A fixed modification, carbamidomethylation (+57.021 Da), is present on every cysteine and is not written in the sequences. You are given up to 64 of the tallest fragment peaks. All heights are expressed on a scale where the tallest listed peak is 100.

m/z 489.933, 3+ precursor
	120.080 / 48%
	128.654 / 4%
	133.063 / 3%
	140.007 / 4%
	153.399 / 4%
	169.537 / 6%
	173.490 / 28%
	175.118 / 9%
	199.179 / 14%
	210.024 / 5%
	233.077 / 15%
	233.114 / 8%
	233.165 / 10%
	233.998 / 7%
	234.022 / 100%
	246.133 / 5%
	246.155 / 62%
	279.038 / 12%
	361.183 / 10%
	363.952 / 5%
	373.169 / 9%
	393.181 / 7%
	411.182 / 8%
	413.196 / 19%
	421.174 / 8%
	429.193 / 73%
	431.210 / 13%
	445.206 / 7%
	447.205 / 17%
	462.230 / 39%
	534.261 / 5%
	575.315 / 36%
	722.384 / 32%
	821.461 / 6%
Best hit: LLGSFEVFITDAR
Estimated confidence: confident
Mods: none | Formula: C68H106N16O20 | Intensity explained: 42% | From protein: Ribosomal L1 domain-containing protein 1 (Rsl1d1, Q8BVY0) | Residues: 147-159 | Protein's organism: Mus musculus
Peak assignments:
	120.080 / 48% = F immonium
	128.654 / 4% = unassigned
	133.063 / 3% = unassigned
	140.007 / 4% = unassigned
	153.399 / 4% = unassigned
	169.537 / 6% = unassigned
	173.490 / 28% = unassigned
	175.118 / 9% = y_1
	199.179 / 14% = a_2
	210.024 / 5% = unassigned
	233.077 / 15% = unassigned
	233.114 / 8% = unassigned
	233.165 / 10% = unassigned
	233.998 / 7% = unassigned
	234.022 / 100% = unassigned
	246.133 / 5% = unassigned
	246.155 / 62% = y_2
	279.038 / 12% = unassigned
	361.183 / 10% = y_3
	363.952 / 5% = unassigned
	373.169 / 9% = unassigned
	393.181 / 7% = unassigned
	411.182 / 8% = unassigned
	413.196 / 19% = unassigned
	421.174 / 8% = internal GSFE
	429.193 / 73% = unassigned
	431.210 / 13% = unassigned
	445.206 / 7% = y_4-17
	447.205 / 17% = unassigned
	462.230 / 39% = y_4
	534.261 / 5% = unassigned
	575.315 / 36% = y_5
	722.384 / 32% = y_6
	821.461 / 6% = y_7

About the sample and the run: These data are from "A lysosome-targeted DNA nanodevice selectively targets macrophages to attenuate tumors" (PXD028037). Taxon: Mus musculus. enzyme=trypsin. The instrument was Orbitrap Fusion Lumos, and the fragmentation method was HCD.